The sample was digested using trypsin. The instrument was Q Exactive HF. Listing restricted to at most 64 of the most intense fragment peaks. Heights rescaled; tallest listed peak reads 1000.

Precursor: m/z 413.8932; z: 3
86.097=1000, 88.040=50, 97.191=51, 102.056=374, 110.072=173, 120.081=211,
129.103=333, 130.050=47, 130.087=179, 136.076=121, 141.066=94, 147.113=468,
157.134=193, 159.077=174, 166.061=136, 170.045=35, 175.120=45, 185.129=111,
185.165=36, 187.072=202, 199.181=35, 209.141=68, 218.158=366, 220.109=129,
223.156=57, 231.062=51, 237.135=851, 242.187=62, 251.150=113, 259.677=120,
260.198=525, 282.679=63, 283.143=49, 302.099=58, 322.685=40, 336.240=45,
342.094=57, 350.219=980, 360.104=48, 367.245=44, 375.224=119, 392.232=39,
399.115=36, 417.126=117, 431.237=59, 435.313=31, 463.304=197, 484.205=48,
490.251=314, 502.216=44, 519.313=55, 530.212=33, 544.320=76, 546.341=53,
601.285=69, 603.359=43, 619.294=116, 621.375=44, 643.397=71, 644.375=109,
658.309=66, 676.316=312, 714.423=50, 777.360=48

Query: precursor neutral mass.
First m/z − 1.00728, then × 3: 1238.658 Da.

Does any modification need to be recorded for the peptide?
Nope.

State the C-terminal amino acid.
Lysine, written K.

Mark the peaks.
imm. L/I (86.097), imm. D (88.040), imm. E (102.056), imm. H (110.072), y1-H2O+ (129.103), y1-NH3+ (130.087), internal TG-H2O (141.066), y1+ (147.113), internal TG (159.077), internal GE (187.072), a2+ (209.141), internal HI-CO (223.156), internal DD (231.062), b2+ (237.135), y2-H2O+ (242.187), internal HI (251.150), y2+ (260.198), b5++ (282.679), internal GED (302.099), internal EDD-H2O (342.094), b3+ (350.219), internal EDD (360.104), y3+ (375.224), internal GEDD (417.126), b4+ (463.304), y4+ (490.251), b5-H2O+ (546.341), y5-H2O+ (601.285), b6-H2O+ (603.359), y5+ (619.294), b6+ (621.375), y6-H2O+ (658.309), y6+ (676.316), y7+ (777.360)

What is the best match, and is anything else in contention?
{"VHIITGEDDLK": "99%"}